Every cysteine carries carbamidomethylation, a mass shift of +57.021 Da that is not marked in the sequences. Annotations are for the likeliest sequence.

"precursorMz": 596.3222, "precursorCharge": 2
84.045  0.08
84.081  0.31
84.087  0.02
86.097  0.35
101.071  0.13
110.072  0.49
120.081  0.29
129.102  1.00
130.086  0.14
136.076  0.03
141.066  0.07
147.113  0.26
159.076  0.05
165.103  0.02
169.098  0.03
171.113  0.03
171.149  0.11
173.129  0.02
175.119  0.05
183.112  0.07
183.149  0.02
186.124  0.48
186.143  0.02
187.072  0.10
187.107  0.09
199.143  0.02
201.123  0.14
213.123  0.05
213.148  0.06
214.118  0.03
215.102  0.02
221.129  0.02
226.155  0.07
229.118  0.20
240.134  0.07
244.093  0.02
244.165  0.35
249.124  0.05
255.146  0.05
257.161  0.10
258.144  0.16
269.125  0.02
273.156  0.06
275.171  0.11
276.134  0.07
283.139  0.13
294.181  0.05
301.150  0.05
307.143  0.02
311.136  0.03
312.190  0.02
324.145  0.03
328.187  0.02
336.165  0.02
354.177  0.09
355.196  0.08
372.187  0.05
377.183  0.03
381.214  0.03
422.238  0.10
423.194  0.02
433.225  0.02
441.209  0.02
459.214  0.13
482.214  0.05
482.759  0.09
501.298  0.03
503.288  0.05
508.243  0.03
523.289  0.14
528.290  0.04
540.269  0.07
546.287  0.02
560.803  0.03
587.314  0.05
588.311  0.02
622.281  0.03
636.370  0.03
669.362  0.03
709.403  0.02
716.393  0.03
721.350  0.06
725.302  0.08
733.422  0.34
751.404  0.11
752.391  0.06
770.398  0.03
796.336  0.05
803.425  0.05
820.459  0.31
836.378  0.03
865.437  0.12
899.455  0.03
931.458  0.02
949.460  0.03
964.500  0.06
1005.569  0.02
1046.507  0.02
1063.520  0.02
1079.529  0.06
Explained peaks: immonium Q-NH3 (84.045) | immonium K-NH3 (84.081) | immonium L/I (86.097) | immonium Q (101.071) | immonium F (120.081) | y1-H2O (129.102) | y1-NH3 (130.086) | y1 (147.113) | a2 (159.076) | b2 (187.072) | b3 (244.093) | int. GKS-H2O (255.146) | y2-H2O (257.161) | y2-NH3 (258.144) | int. GKS (273.156) | y2 (275.171) | int. PIT-H2O (294.181) | int. DGK (301.150) | int. PIT (312.190) | b4-H2O (354.177) | b4 (372.187) | int. TFQ (377.183) | y3 (422.238) | b5-H2O (441.209) | b5 (459.214) | y9²⁺ (503.288) | y4 (523.289) | y10²⁺ (560.803) | p-H2O²⁺ (587.314) | y5 (636.370) | b7 (669.362) | y6-NH3 (716.393) | y6 (733.422) | b8-H2O (752.391) | b8 (770.398) | y7-NH3 (803.425) | y7 (820.459) | b9-H2O (899.455) | y9 (1005.569)
Best hit: ADGKSPITFQK (0.99)
Formula: C53H86N14O17
Bonds covered: 10 of 10
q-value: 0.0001
Source protein: Calponin-homology (CH) domain-containing protein (DPMN_010357, A0A9D4S1G5)
Position in protein: 79-89
Taxon: Dreissena polymorpha
Observed mass: 1190.630 Da
Residues whose order the peaks leave open: none
Probable second peptide in the scan: LDVNSYKEPK, charge 2, m/z 596.81; its peaks: b2 (229.118) | y2 (244.165) | b3 (328.187) | y4 (501.298) | y7 (865.437) | b8 (949.460) | b9 (1046.507) | y9 (1079.529)

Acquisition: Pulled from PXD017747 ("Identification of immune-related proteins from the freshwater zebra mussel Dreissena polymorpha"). Species of origin: Dreissena polymorpha. The digestion used trypsin. Mass spectrometer used: Q Exactive HF.